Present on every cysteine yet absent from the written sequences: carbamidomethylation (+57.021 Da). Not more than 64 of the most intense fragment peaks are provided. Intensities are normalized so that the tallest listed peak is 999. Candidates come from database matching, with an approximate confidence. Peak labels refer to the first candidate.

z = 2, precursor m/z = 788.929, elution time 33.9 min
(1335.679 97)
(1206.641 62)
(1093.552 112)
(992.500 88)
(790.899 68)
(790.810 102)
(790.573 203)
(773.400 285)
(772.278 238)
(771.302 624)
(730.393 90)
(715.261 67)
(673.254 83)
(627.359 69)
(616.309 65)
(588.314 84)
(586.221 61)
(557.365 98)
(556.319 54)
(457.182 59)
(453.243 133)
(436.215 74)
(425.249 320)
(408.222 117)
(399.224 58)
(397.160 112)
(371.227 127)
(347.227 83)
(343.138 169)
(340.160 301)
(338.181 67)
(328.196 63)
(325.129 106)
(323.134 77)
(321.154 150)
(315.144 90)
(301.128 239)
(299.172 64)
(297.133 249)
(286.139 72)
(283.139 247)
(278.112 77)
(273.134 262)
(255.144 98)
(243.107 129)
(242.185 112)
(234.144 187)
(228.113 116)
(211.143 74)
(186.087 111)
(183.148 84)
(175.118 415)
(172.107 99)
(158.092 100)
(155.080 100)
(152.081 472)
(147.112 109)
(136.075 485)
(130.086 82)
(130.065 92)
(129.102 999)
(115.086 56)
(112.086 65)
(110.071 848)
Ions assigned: 147.112 y1+; 234.144 y2+; 347.227 y3+; 557.365 y5+; 453.243 y8++; 992.500 y9+; 1093.552 y10+; 1206.641 y11+; 1335.679 y12+; 242.185 b2+; 371.227 b3+; 129.102 y1-H2O+; 130.086 y1-NH3+
Shortlist:
1) IKELTSTCSPIISK, probability 0.90
PTMs: only the fixed ones
Chemical formula: C68H121N17O23S
Intensity explained: 21%
Backbone bonds with an ion: 9 of 13
Protein: Heat shock 70 kDa protein 4 (HSPA4, P34932)
Position in protein: 772-785
Observed mass: 1575.843 Da

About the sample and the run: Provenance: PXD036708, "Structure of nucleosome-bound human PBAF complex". Sample organism: Homo sapiens. The protease here was trypsin. Tandem mass spectra were obtained on Q Exactive by means of HCD fragmentation.